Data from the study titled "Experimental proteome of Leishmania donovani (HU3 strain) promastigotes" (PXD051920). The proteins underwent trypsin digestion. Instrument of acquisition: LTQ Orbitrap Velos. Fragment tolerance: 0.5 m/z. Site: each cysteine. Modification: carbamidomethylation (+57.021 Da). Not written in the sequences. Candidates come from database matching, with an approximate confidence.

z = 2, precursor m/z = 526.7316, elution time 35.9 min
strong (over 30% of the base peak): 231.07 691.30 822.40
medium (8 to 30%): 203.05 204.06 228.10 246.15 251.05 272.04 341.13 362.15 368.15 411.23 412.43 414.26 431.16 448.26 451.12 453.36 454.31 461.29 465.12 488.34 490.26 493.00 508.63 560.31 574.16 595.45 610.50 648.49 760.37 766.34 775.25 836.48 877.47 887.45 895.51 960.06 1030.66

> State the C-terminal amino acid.
Arginine, i.e. R.

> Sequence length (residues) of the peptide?
9 residues.

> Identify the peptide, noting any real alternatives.
TEMMENAAR
Est. probability: 99%
Other contenders: -

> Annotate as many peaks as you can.
246.15 y2 +AR, 431.16 y4 +NA, 560.31 y5 +E, 691.30 y6 +M, 822.40 y7 +M, 231.07 b2 +TE, 362.15 b3 +M, 228.10 y2-H2O, 203.05 a2, 465.12 a4

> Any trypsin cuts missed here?
No missed cleavages.

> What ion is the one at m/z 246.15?
The signal at m/z 246.15 is annotated y2: the last 2 residues (AR), charge 1+.

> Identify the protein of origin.
GTP-binding protein, putative (CGC21_8080, A0A3S7XAC8), residues 39 to 47 (not unique: other genes encoding it, 1).